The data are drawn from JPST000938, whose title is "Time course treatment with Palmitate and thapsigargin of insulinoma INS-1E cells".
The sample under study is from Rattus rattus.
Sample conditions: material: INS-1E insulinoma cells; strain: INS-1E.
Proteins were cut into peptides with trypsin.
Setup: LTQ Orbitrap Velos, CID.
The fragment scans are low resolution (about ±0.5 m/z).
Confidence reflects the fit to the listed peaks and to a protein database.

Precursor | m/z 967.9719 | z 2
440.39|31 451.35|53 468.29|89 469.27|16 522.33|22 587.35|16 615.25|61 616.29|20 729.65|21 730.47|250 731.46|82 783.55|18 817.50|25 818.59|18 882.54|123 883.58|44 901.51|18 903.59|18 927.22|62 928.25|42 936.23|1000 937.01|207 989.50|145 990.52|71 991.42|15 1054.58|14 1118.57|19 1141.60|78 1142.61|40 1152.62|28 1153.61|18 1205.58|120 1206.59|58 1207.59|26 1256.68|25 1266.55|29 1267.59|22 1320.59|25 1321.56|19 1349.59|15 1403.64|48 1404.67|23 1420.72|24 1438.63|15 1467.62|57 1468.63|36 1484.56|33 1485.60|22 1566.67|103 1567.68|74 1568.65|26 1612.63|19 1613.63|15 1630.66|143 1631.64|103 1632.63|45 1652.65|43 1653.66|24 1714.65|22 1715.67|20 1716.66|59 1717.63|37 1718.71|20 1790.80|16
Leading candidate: (itraq8)-YFDSGDYNM(ox)AK(itraq8) - 99%
Modifications: an iTRAQ 8-plex tag on the N-terminus, oxidation on M9 and an iTRAQ 8-plex tag on K11 | Chemical formula: C72[13C]14H127N19[15N]2O27S | Calculated monoisotopic mass: 1933.9341 Da | Precursor error: -2.5 ppm | Share of listed intensity explained: 31% | Neutral mass: 1933.929 Da
Assigned peaks: y1 at 451.35 | y2 at 522.33 | y8 at 1205.58 | y9 at 1320.59 | b1 at 468.29 | b2 at 615.25 | b3 at 730.47 | b4 at 817.50 | b6 at 989.50 | b7 at 1152.62 | b8 at 1266.55 | b10 at 1484.56 | a1 at 440.39 | a2 at 587.35 | b1 M+1 at 469.27 | b2 M+1 at 616.29 | b3 M+1 at 731.46 | b6 M+1 at 990.52 | b7 M+1 at 1153.61 | y8 M+1 at 1206.59 | b8 M+1 at 1267.59 | y9 M+1 at 1321.56 | b10 M+1 at 1485.60